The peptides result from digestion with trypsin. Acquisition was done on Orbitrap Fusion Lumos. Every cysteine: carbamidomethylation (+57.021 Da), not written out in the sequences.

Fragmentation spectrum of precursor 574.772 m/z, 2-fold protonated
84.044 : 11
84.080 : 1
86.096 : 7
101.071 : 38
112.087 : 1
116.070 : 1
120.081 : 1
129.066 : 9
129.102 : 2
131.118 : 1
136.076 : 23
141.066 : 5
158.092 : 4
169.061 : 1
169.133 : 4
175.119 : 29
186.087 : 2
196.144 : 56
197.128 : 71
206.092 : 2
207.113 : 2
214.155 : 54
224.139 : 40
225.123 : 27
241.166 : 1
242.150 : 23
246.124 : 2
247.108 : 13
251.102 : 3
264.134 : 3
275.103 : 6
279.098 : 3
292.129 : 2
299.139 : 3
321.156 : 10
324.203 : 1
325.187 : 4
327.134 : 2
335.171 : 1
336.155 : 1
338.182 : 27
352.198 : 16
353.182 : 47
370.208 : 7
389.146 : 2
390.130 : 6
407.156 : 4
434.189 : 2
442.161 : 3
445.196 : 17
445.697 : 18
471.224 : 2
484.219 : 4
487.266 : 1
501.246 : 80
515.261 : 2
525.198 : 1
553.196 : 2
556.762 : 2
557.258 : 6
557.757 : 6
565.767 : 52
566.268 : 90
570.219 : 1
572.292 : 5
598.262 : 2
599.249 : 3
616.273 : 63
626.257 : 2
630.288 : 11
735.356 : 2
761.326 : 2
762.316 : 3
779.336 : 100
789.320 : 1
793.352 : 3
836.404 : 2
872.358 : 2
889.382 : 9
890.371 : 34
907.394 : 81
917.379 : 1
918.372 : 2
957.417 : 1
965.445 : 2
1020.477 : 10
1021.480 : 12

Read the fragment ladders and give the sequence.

Precursor m/z = 574.772, charge = 2+, neutral mass = 1147.529 Da.

We read the y series from the C-terminus, starting from water plus a proton (19.018):
y1 175.119: +156.101 = R
y2 338.182: +163.063 = Y
y3 501.246: +163.064 = Y
y4 616.273: +115.027 = D
y5 779.336: +163.063 = Y
y6 907.394: +128.058 = Q
y7 1020.477: +113.083 = L/I
Subtract the last y ion from the whole peptide (MH+): 128.06 = Q

b-ion series, N-terminus onward, starting at 1.007 (a proton):
b2 242.150: +241.143 = a mass that would fit L/I + Q
b3 370.208: +128.058 = Q

The matched peptide is QLQYDYYR, calculated mass 1147.530 Da. The masses do not tell L from I, so that choice is not read from the ladders.

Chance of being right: 0.99
Peak identities: y5 at 779.336, y6 at 907.394, y3 at 501.246, y4 at 616.273, a2 at 214.155, p-H2O 2+ at 565.767, b3-NH3 at 353.182, b2-H2O at 224.139, a1 at 101.071, y6-NH3 at 890.371, y1 at 175.119, b2-NH3 at 225.123, y2 at 338.182, b2 at 242.150, immonium Y at 136.076, y6-H2O 2+ 13C at 445.697, y6-H2O 2+ at 445.196, b3-H2O at 352.198, y7 13C at 1021.480, b5-H2O at 630.288, immonium Q-NH3 at 84.044, y2-NH3 at 321.156, y7 at 1020.477, y6-H2O at 889.382, b3 at 370.208, immonium L/I at 86.096, y1-NH3 at 158.092, y3-NH3 at 484.219, QYD internal at 407.156, QY-CO internal at 264.134, y4-NH3 at 599.249, YD internal at 279.098, YY-CO internal at 299.139, y5-NH3 at 762.316, YDY internal at 442.161, YD-CO internal at 251.102, b6-H2O at 793.352, y4-H2O at 598.262, b4-H2O at 515.261, QY internal at 292.129, y5-H2O at 761.326, YY internal at 327.134, immonium R-NH3 at 112.087, QYDY internal at 570.219
Probably mixed in: GQETYPWNR [z=2] - b2 at 186.087, y4 at 572.292, y5 at 735.356, y6 at 836.404, y7 at 965.445